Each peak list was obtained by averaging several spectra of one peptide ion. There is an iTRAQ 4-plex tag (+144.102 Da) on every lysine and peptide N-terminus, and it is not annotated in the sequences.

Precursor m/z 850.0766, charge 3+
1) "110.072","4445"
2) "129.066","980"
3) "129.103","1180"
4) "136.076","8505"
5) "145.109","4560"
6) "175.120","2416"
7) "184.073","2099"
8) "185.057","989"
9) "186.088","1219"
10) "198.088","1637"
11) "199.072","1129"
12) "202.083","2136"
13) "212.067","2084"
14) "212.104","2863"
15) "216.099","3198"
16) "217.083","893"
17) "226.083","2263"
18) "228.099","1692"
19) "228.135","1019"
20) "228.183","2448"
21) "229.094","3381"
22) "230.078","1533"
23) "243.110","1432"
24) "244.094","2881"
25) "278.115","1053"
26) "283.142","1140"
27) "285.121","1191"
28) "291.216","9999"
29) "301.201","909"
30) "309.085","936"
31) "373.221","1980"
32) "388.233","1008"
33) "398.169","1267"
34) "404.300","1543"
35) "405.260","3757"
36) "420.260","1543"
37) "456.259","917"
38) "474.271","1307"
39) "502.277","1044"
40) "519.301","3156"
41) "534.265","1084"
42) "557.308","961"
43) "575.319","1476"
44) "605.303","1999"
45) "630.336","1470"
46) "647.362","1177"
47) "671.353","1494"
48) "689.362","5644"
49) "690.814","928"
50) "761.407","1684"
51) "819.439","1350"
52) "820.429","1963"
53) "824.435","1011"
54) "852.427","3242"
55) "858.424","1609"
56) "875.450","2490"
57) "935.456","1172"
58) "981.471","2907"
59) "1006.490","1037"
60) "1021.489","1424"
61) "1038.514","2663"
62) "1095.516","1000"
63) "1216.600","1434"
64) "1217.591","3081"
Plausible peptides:
#1 IDTTNYENSNTLYNNQNNK - 99%
PTMs: only the fixed ones
Elemental formula: C101[13C]6H166N30[15N]2O40
Calculated mass: 2547.2081 Da
Intensity explained: 66%
Bonds covered: 14 of 18
Annotation:
136.076  immonium Y
145.109  cleaved tag
184.073  NS-H2O internal
198.088  TN-H2O internal
199.072  DT-H2O internal
202.083  NS internal
216.099  TN internal
217.083  DT internal
226.083  EN-H2O internal
229.094  NN internal
243.110  NQ internal
244.094  EN internal
278.115  NY internal
291.216  y1
373.221  b2
388.233  y2-NH3
405.260  y2
456.259  b3-H2O
474.271  b3
502.277  y3-NH3
519.301  y3
557.308  b4-H2O
575.319  b4
630.336  y4-NH3
647.362  y4
671.353  b5-H2O
689.362  b5
761.407  y5
824.435  a6
852.427  b6
858.424  y6-NH3
875.450  y6
981.471  b7
1021.489  y7-NH3
1038.514  y7
1095.516  b8

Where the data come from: Sample from Plasmodium falciparum. Fragmentation | HCD.